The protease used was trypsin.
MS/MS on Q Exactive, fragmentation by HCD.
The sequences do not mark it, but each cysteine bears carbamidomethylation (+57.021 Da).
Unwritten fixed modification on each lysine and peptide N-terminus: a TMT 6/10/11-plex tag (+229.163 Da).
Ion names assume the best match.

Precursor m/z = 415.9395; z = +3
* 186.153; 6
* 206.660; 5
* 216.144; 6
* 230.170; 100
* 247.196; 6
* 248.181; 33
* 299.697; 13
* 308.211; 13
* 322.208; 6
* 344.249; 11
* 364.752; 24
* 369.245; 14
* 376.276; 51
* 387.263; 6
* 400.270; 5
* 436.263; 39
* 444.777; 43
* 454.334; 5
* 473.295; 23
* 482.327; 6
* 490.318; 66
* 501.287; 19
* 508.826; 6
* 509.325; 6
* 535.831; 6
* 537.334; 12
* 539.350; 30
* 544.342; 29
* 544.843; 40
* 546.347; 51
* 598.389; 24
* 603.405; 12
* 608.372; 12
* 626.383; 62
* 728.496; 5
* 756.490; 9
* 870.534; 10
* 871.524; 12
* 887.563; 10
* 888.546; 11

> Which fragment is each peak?
230.170 [tag ion], 322.208 [b4++], 376.276 [y1+], 473.295 [y2-NH3+], 482.327 [b2-NH3+], 490.318 [y2+], 539.350 [b3-NH3+], 603.405 [y3+], 626.383 [b4-NH3+], 728.496 [a5+], 756.490 [b5+], 870.534 [b6+]

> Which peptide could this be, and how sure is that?
RLGSLNK
Estimated probability: 90%

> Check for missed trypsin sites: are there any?
1 left uncut: after R1.

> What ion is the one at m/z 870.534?
The signal at m/z 870.534 is annotated b6+: the first 6 residues (RLGSLN), charge 1+.